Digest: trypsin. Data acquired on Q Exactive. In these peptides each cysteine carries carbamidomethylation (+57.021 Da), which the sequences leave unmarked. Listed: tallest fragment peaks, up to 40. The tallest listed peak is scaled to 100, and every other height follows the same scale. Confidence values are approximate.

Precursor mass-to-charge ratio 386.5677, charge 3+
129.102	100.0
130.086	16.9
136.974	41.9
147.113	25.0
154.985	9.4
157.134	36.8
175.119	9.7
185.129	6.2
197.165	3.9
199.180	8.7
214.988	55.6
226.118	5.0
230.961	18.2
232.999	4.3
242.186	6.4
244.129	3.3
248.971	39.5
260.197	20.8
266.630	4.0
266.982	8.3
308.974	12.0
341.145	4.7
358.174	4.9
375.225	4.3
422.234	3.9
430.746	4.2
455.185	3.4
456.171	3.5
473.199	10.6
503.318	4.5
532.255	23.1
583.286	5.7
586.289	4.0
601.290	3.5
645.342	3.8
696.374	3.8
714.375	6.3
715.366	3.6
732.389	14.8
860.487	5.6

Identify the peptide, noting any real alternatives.
ALIKNDKDLK
Chance of being right: 0.99

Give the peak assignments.
y1-H2O (129.102), y1-NH3 (130.086), y1 (147.113), a2 (157.134), b2 (185.129), y2-H2O (242.186), y2 (260.197), int(KND) (358.174), y3 (375.225), y7-NH3^2 (422.234), y7^2 (430.746), int(NDKD) (473.199), y4 (503.318), y6-H2O (714.375), y6-NH3 (715.366), y6 (732.389), y7 (860.487)

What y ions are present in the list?
y1, y2, y3, y4, y6 and y7.

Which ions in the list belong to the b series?
b2.

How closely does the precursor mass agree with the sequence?
Calculated m/z 386.5678 implies an error of -0.3 ppm.